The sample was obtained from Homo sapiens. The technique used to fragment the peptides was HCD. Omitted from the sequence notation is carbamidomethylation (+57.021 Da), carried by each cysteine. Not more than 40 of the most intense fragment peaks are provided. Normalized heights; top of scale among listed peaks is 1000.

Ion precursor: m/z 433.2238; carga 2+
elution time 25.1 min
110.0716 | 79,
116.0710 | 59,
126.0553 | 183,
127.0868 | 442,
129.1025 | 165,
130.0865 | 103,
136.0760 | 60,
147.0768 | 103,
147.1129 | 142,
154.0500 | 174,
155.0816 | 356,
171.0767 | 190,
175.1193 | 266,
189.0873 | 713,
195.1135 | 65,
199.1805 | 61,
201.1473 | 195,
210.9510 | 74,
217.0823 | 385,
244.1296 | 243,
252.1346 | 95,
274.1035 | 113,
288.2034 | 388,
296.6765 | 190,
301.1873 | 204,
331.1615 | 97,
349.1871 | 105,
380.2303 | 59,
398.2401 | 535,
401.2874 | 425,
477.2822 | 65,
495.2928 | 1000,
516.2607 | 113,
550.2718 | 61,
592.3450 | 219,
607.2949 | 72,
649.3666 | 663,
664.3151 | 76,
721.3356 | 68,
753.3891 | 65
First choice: SQ(+0.98)GPPPPGK
Posterior probability: 99%
Other candidates: none
Modifications: deamidation on Q2; Precursor mass error: -1.3 ppm; Measured neutral mass: 864.433 Da; Order not fixed by the main ion series: S1-Q2, P7-G8
Identified fragments: y5 (495.29); a2 (189.09); y7 (649.37); y4 (398.24); GP-28 internal (127.09); b2 (217.08); GP internal (155.08); y6 (592.35); y3 (301.19); y6^2 (296.68); y1-18 (129.10); y1 (147.11); b3 (274.10); GPPP internal (349.19); y1-17 (130.09); GPP internal (252.13); PP internal (195.11); y4-18 (380.23)